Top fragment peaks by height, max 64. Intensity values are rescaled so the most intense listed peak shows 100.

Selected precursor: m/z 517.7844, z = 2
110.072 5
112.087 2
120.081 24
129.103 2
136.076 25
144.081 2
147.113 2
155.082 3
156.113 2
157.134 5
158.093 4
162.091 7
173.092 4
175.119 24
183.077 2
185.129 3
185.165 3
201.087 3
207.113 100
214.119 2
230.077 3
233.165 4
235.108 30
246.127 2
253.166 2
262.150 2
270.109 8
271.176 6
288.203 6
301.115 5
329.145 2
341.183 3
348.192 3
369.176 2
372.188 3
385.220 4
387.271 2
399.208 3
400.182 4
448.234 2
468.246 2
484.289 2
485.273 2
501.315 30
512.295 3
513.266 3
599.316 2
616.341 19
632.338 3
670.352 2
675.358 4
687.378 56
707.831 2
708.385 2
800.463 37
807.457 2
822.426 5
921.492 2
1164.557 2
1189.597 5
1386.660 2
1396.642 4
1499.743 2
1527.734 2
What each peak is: 112.087 is immonium R-NH3 | 120.081 is immonium F | 157.134 is int. IA-CO | 158.093 is y1-NH3 | 175.119 is y1 | 185.129 is int. IA | 207.113 is a2 | 214.119 is int. NV | 230.077 is int. DN | 235.108 is b2 | 271.176 is y2-NH3 | 288.203 is y2 | 301.115 is int. ADN | 329.145 is int. DNV | 348.192 is b3 | 387.271 is y3 | 400.182 is int. ADNV | 484.289 is y4-NH3 | 501.315 is y4 | 599.316 is y5-NH3 | 616.341 is y5 | 670.352 is y6-NH3 | 687.378 is y6 | 800.463 is y7
Top hit: SFIADNVLR
Confidence: almost certain, 99%
Mods: none
Molecular formula: C46H75N13O14
Calculated mass: 1033.5556 Da
Error: -1.3 ppm
Cleavages seen: 7 of 8
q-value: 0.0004
Order taken from the database: S1-F2

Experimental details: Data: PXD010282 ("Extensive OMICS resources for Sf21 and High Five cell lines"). Species listed for the study: Spodoptera frugiperda and Trichoplusia ni. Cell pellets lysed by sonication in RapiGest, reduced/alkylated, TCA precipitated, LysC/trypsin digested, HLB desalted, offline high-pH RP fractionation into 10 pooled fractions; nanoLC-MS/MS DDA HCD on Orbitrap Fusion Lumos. Sample details: strain: Sf21; material: cells; extract: tryptic peptides, high pH reversed-phase prefractionated; method: MaxQuant Andromeda peak list, HCD FTMS. Proteins were cut into peptides with trypsin. These are deconvoluted peaks, so an ion of higher charge, the precursor included, can appear at its 1+ m/z.